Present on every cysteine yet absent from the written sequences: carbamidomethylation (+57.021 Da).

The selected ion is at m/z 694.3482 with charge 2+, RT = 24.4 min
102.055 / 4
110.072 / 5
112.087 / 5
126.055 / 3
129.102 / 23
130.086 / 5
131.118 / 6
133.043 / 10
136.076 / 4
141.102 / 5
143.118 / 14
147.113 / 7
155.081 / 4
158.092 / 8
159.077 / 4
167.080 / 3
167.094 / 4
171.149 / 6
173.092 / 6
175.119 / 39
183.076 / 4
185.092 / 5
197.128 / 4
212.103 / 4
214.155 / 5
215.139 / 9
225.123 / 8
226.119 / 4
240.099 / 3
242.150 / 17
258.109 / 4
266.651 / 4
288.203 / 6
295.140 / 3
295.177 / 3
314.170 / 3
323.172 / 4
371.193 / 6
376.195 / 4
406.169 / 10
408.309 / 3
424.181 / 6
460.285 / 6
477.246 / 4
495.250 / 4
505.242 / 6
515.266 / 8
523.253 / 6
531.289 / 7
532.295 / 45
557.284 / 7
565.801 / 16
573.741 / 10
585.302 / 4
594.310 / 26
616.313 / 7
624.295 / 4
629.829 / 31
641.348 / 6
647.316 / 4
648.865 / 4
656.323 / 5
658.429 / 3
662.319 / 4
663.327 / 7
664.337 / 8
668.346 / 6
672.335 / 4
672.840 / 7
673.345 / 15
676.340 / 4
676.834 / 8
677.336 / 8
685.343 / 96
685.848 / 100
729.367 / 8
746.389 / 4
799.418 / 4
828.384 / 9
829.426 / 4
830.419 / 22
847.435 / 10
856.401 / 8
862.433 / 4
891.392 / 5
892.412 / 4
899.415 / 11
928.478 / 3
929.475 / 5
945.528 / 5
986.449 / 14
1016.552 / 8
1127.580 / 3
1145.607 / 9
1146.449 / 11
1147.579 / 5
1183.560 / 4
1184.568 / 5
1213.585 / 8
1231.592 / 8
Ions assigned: precursor-NH3 2+ 685.848; precursor-H2O 2+ 685.343; y5 532.295; y1 175.119; y13 2+ 629.829; y12 2+ 594.310; y8-NH3 830.419; y11 2+ 565.801; y8 847.435; b13 1213.585; y1-NH3 158.092; y7-NH3 729.367; y5-NH3 515.266; b9 856.401; y11-NH3 2+ 557.284; b5-H2O 424.181; a2 173.092; b6-H2O 523.253; y9-NH3 929.475; internal PS 185.092; immonium R-NH3 112.087; y7 746.389; a1 102.055; b2-H2O 183.076; y12-H2O 2+ 585.302; internal GP 155.081; y8-H2O 829.426; internal AGP 226.119; b3 258.109; y6 647.316; b7-H2O 624.295; b3-H2O 240.099; internal PS-H2O 167.080
Possible identities:
1. EAGPSVTVDSGGRR, 99%
PTMs: none
Share of listed intensity explained: 54%
Bonds covered: 8 of 13
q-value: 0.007
Species: Equus caballus
Residues the ladder does not order: P4-V6, S10-R13

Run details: Organism: Equus caballus. Sample conditions: material: embryo (conceptus). Cleavage enzyme: trypsin. MS2 spectra: HCD, acquired on Q Exactive HF.